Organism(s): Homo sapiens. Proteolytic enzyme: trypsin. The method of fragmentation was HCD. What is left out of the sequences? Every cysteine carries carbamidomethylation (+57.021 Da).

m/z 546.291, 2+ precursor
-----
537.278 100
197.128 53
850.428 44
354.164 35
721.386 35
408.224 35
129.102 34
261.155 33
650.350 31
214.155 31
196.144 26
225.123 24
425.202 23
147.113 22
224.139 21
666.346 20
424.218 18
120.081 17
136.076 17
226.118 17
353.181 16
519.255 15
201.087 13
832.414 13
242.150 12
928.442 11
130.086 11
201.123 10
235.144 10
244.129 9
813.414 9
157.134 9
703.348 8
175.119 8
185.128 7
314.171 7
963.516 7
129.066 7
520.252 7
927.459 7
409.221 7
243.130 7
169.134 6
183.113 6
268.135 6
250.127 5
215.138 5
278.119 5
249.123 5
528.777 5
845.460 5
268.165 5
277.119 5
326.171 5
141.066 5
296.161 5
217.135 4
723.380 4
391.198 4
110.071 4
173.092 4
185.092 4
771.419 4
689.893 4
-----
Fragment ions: y1 147.11; y2 261.16; y3 408.22; y5 650.35; y6 721.39; y7 850.43; y8 963.52; b2 242.15; y1-18 129.10; y1-17 130.09; y2-17 244.13; y3-17 391.20; y4-18 519.26; y7-18 832.41; b2-18 224.14; b2-17 225.12; b3-18 353.18; b3-17 354.16; b4-18 424.22; b4-17 425.20; b6-18 666.35; b7-18 813.41; b8-18 927.46; b8-17 928.44; a2 214.16; int. AI-28 157.13; int. Q(deam)A-28 173.09; int. AI 185.13; int. Q(deam)A 201.09; int. EF-28 249.12; int. EF 277.12; int. LQ(deam)A 314.17; imm(F) 120.08
Proposed sequence: QLQ(deam)AIEFNK
ID confidence: 99%
PTMs: deamidation on Q3
Elemental formula: C49H78N12O16
Matched intensity: 62%
Protein match: Signal recognition particle subunit SRP72 (SRP72, O76094)
Position in protein: 302-310
Stretches of unproven order: I5-E6